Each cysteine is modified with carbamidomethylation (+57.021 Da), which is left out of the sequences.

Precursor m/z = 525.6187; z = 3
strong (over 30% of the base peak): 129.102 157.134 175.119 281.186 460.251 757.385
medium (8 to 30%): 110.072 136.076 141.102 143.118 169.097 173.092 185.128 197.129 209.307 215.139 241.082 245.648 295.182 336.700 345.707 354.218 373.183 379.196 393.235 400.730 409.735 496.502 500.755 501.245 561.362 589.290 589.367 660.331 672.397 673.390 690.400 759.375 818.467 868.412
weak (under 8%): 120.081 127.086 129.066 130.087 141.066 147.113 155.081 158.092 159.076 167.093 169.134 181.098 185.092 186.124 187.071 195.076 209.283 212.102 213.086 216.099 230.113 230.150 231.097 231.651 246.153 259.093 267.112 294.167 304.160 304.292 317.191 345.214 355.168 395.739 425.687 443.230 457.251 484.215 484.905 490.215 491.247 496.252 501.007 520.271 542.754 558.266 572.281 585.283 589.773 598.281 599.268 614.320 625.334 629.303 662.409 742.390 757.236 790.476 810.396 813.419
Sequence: HRVPVTQPAEGVER, confident, 99%
PTMs: none; Elemental formula: C67H111N23O21; Matched intensity: 47%; Backbone bonds with an ion: 11 of 13; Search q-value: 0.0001; From protein: START-2 domain protein (TGGT1_278470, S7V013); Order not shown by the fragments: H1-R2, G11-V12
Fragment ions: 110.07 = imm H, 141.10 = int PA-CO, 158.09 = y1-NH3, 159.08 = int EG-CO, 169.10 = int PA, 169.13 = int VP-CO, 175.12 = y1, 187.07 = int EG, 197.13 = int VP, 212.10 = int TQ-H2O, 230.11 = int TQ, 245.65 = b4++, 294.17 = b2, 295.18 = b5++, 304.16 = y2, 336.70 = b6-H2O++, 345.71 = b6++, 379.20 = y7++, 393.24 = b3, 400.73 = b7-H2O++, 409.74 = b7++, 443.23 = y8++, 460.25 = y4, 589.29 = y5, 660.33 = y6, 662.41 = a6, 672.40 = b6-H2O, 690.40 = b6, 757.39 = y7, 818.47 = b7, 868.41 = y8-NH3

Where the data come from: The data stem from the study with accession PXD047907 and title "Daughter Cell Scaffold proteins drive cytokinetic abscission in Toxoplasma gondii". Sample species: Toxoplasma gondii GT1. Recorded for this sample: material: tachyzoites. The peptides come from proteins digested with trypsin. Instrument: Q Exactive.